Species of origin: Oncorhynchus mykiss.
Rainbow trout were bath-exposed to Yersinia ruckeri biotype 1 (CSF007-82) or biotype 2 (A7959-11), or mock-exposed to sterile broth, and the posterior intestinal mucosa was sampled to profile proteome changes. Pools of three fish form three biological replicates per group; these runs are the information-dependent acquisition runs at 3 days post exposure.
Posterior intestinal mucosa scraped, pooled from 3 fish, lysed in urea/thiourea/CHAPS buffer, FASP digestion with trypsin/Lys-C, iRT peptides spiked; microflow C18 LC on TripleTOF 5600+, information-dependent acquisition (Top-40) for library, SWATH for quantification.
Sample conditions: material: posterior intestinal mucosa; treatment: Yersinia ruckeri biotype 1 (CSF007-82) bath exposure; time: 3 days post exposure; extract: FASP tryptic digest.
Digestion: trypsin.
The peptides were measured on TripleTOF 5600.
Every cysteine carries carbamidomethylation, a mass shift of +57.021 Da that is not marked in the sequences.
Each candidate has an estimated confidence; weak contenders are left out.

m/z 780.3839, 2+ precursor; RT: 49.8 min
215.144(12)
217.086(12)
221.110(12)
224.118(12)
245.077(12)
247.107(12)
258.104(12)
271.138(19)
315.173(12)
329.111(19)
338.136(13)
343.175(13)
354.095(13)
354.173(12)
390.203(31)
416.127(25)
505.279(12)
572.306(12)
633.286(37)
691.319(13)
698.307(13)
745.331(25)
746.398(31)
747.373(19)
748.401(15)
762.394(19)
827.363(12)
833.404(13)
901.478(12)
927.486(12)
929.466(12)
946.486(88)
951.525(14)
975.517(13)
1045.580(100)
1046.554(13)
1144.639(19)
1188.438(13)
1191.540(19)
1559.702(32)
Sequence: DENGVVLSLGADSQR
Assignment confidence: very high
Formula: C63H106N20O26; Calculated monoisotopic mass: 1558.7587 Da; Intensity explained: 44%; Bonds covered: 7 of 14; Measured neutral mass: 1558.753 Da
Marked peaks: 1045.580 -> y10, 946.486 -> y9, 633.286 -> y6, 390.203 -> y3, 271.138 -> int. NGV, 1144.639 -> y11, 833.404 -> y8, 217.086 -> a2, 245.077 -> b2, 927.486 -> b9, 929.466 -> y9-NH3